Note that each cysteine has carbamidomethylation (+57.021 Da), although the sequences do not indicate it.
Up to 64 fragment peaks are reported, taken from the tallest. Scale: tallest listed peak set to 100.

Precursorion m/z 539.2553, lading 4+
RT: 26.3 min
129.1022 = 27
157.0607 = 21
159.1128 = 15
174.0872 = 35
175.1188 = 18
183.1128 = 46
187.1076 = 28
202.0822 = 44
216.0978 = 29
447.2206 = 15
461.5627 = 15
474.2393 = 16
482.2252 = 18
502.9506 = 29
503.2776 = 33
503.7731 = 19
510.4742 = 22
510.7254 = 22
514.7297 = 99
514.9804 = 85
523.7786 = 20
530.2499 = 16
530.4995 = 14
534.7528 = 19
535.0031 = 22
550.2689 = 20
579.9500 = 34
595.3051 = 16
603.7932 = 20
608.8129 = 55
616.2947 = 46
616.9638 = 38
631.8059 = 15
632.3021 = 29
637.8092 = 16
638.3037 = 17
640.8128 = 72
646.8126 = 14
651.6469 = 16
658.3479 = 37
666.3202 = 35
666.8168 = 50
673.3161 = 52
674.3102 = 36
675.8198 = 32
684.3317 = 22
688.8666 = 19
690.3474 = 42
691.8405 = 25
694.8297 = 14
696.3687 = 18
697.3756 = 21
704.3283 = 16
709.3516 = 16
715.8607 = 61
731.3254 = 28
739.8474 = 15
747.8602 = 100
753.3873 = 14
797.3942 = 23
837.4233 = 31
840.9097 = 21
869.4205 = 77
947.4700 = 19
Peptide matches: {"NSSQGSVDVSM(ox)GHSSFISRR": "90%"}
PTMs: oxidation on M11 | Theoretical neutral mass: 2152.9920 Da | Mass error: +0.1 ppm | Cleavages seen: 9 of 19 | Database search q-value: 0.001 | Species: Homo sapiens
Annotation: a2 = 174.0872; y1 = 175.1188; b2 = 202.0822; y9²⁺ = 523.7786; precursor-H2O⁴⁺ = 534.7528; precursor-NH3⁴⁺ = 535.0031; y16³⁺ = 579.9500; y11-CH4SO²⁺ = 608.8129; y11-H2O²⁺ = 631.8059; y11-NH3²⁺ = 632.3021; y11²⁺ = 640.8128; y18³⁺ = 651.6469; y12-CH4SO²⁺ = 658.3479; y12²⁺ = 690.3474; y13-CH4SO²⁺ = 715.8607; y13²⁺ = 747.8602; y14²⁺ = 797.3942; y16-CH4SO²⁺ = 837.4233; y15²⁺ = 840.9097; y16²⁺ = 869.4205

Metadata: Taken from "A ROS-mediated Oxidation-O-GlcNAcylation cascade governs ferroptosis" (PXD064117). Taxonomy: Homo sapiens. Conditions of this sample: material: immunoprecipitated FOXK2 protein; extract: FOXK2 immunoprecipitation, S-Trap digest. The peptides result from digestion with trypsin. For these measurements the instrument was Orbitrap Fusion Lumos and fragmentation was done by HCD.